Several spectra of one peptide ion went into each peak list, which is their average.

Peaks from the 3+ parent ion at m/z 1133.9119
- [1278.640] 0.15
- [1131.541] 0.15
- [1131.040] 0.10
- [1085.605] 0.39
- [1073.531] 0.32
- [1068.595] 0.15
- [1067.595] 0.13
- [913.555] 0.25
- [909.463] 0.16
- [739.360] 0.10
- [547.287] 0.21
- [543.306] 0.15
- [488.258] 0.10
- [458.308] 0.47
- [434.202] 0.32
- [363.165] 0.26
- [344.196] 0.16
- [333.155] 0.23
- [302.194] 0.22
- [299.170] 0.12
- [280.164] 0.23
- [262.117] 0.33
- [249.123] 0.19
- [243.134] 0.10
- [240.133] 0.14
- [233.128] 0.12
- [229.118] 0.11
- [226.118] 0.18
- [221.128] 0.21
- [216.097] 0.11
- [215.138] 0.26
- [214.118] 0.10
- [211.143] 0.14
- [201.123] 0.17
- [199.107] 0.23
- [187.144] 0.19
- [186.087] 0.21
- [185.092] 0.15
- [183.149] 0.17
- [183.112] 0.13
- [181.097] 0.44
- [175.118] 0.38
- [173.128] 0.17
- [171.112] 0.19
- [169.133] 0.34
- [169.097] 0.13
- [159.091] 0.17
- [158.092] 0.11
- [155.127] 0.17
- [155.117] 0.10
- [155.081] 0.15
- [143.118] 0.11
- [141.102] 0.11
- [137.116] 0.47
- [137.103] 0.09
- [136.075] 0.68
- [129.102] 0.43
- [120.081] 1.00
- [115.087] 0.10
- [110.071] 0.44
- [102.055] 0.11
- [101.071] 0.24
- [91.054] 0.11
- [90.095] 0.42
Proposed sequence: ITFNAPTVPVVN(deam)NVDVKC(cam)ETN(deam)GDAIRDALVR
Posterior probability: 0.85
Close rivals: ITFNAPTVPVVNN(deam)VDVKC(cam)ETN(deam)GDAIRDALVR, probability 0.05
Localization is not certain.
Mods: deamidation on N12, carbamidomethylation on C18 and deamidation on N21; Intensity explained: 40%; Cleavages seen: 10 of 30
Fragment annotation for the leading candidate: 102.055 -> imm. E, 120.081 -> imm. F, 158.092 -> y1-NH3, 175.118 -> y1, 187.144 -> a2, 215.138 -> b2, 333.155 -> internal FNA, 344.196 -> b3-H2O, 363.165 -> internal TFN, 434.202 -> internal TFNA, 458.308 -> y4, 543.306 -> y10++, 547.287 -> b5, 909.463 -> y16++, 913.555 -> y8, 1067.595 -> y10-H2O, 1068.595 -> y10-H2O 13C, 1073.531 -> y19++, 1085.605 -> y10, 1131.040 -> y20++, 1131.541 -> y20++ 13C, 1278.640 -> y23++

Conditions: Source species: Escherichia coli. Note that fragmentation was by HCD.